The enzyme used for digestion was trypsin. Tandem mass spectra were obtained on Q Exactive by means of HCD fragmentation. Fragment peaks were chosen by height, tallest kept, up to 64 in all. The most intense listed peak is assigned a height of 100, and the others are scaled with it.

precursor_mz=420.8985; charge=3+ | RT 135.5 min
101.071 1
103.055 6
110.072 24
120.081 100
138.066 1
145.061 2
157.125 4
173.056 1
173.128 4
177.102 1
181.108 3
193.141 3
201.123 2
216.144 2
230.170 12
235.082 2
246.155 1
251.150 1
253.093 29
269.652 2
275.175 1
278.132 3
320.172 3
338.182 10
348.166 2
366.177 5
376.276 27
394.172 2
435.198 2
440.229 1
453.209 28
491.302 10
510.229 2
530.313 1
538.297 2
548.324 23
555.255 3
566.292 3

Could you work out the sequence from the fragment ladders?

The precursor has m/z 420.8985 and charge 3+, which gives a neutral mass of 1259.674 Da.

Starting from water plus a proton (19.018), the y series reads from the C-terminus:
y1 376.276: +357.258 = K(+229.16)
y2 491.302: +115.026 = D
y3 548.324: +57.022 = G
From the last y ion to the whole peptide (MH+): 712.36 = an open gap

b series (read from the N-terminus; start 1.007, a proton):
b2 201.123: +200.116 = a gap consistent with L/I + S, or T + V
b3 338.182: +137.059 = H
b4 453.209: +115.027 = D
b5 566.292: +113.083 = L/I

Given the precursor mass, the b ion at 566.292 and the y ion at 548.324 break bonds that are 147.07 apart: F

From these steps alone: <gap 200.116>HDLFGDK[+229.1629]. L is written for L/I.

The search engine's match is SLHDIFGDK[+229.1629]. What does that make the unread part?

- SL: calculated 200.116, observed 200.116
The whole peptide comes to 1259.671 Da, against 1259.674 measured.

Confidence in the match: 99%
Explained peaks: imm. H at 110.072; imm. F at 120.081; int(GD-CO) at 145.061; int(GD) at 173.056; a(2) at 173.128; b(2) at 201.123; tag ion at 230.170; y(2)++ at 246.155; int(LH) at 251.150; int(HD) at 253.093; b(3)-H2O at 320.172; b(3) at 338.182; int(LHD) at 366.177; y(1) at 376.276; b(4)-H2O at 435.198; b(4) at 453.209; y(2) at 491.302; y(3)-H2O at 530.313; a(5) at 538.297; y(3) at 548.324; b(5) at 566.292